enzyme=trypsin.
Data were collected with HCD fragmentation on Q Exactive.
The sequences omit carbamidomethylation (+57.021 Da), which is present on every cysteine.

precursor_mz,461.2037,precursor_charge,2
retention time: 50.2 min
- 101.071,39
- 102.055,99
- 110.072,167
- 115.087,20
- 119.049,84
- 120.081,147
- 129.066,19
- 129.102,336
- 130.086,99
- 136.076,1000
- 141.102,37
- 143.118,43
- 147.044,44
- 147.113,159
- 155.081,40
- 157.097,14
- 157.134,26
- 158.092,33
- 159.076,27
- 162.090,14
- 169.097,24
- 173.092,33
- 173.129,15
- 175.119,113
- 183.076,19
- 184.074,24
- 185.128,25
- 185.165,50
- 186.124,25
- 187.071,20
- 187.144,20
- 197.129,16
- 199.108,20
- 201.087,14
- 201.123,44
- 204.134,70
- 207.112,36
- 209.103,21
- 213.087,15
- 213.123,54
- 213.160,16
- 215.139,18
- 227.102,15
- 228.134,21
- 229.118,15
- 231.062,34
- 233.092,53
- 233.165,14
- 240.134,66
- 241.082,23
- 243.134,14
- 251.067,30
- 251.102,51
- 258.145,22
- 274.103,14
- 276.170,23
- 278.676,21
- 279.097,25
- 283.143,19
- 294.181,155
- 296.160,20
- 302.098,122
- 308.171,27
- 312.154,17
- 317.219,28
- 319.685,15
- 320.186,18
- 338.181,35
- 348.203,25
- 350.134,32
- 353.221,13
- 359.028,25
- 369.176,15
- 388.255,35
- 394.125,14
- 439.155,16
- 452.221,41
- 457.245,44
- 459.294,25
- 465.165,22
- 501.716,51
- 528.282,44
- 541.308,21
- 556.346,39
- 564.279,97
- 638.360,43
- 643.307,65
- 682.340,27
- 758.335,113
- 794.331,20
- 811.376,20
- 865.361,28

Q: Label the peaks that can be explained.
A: {"147.113": "y1 +K", "294.181": "y2 +F", "457.245": "y3 +Y", "528.282": "y4 +A", "643.307": "y5 +D", "758.335": "y6 +D", "279.097": "b2 +YD", "394.125": "b3 +D", "465.165": "b4 +A", "129.102": "y1-18", "130.086": "y1-17", "276.170": "y2-18", "251.102": "a2", "302.098": "DDA internal", "350.134": "DAY internal", "120.081": "Imm-F", "136.076": "Imm-Y"}

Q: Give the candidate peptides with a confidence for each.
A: YDDAYFK (99%)

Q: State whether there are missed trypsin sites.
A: No, none.

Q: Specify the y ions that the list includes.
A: y1, y2, y3, y4, y5 and y6.

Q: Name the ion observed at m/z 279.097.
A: The identity of the m/z 279.097 peak is b2: the first 2 residues (YD), charge 1+.